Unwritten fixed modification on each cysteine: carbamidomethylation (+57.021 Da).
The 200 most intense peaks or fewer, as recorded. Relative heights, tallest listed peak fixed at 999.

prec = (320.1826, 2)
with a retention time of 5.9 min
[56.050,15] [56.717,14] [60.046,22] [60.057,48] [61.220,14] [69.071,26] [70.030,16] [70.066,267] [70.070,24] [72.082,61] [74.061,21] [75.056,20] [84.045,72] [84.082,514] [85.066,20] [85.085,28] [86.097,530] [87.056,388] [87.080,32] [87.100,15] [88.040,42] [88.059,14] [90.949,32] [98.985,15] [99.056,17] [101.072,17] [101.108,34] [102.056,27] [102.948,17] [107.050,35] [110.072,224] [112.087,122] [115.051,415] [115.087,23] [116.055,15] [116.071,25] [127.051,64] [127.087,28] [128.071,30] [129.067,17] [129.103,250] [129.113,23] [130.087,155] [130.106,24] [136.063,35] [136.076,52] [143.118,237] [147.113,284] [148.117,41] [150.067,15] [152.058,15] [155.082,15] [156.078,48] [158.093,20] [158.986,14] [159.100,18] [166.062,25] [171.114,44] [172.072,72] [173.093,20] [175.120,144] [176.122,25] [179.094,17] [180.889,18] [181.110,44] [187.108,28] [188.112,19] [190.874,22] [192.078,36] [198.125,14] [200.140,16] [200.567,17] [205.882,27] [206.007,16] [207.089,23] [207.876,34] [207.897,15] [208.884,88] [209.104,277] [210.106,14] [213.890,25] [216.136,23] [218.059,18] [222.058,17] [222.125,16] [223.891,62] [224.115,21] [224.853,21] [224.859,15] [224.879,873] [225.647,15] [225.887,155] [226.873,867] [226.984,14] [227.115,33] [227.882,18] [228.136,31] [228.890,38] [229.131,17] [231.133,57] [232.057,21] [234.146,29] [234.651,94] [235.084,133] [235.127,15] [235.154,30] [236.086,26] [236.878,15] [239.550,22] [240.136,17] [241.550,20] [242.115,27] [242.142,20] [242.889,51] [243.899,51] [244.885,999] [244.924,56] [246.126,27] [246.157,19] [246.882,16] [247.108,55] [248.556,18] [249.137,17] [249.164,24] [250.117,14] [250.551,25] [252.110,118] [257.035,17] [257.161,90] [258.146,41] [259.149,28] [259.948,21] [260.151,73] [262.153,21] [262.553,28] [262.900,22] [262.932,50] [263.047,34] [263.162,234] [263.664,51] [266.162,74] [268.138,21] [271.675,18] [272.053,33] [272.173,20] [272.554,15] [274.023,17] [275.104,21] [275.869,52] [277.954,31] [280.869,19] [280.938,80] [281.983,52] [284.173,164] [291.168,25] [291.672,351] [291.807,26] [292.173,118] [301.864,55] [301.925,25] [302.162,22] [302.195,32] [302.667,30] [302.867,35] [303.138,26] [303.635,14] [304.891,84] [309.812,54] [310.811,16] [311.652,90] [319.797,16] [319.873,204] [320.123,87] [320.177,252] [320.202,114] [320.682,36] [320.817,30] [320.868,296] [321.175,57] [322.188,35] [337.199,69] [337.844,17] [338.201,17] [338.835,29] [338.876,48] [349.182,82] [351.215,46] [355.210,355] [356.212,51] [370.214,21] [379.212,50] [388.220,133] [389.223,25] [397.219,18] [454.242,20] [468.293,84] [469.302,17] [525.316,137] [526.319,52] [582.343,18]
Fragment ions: 147.113 [y1], 284.173 [y2], 355.210 [y3], 468.293 [y4], 234.651 [y4²⁺], 525.316 [y5], 263.162 [y5²⁺], 582.343 [y6], 291.672 [y6²⁺], 115.051 [b2], 172.072 [b3], 129.103 [y1-H2O], 130.087 [y1-NH3], 266.162 [y2-H2O], 337.199 [y3-H2O], 87.056 [a2], 228.136 [internal GGI], 322.188 [internal IAH], 379.212 [internal GIAH], 84.082 [K-NH3 immonium], 86.097 [L/I immonium], 101.108 [K immonium], 110.072 [H immonium], 85.085 [K-NH3 immonium+i], 87.100 [L/I immonium+i], 116.055 [b2+i], 130.106 [y1-H2O+i], 148.117 [y1+i], 235.154 [y4²⁺+i], 263.664 [y5²⁺+i], 292.173 [y6²⁺+i], 338.201 [y3-H2O+i], 356.212 [y3+i], 526.319 [y5+i]
Sequences that fit:
1. GGGIAHK | confident
Chemical formula: C27H46N10O8
Theoretical neutral mass: 638.3500 Da
Share of listed intensity explained: 34%
Cleavages seen: 6 of 6
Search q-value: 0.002
Source protein: Branched-chain alpha-ketoacid dehydrogenase kinase (BCKDK, O14874)
Species: Homo sapiens
Residues whose order the peaks leave open: none

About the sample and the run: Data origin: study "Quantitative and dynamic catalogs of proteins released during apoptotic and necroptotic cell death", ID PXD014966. Species sampled: Homo sapiens. The sample: time: 7 h; method: label-free. Digest: trypsin. Ion dissociation was performed by HCD.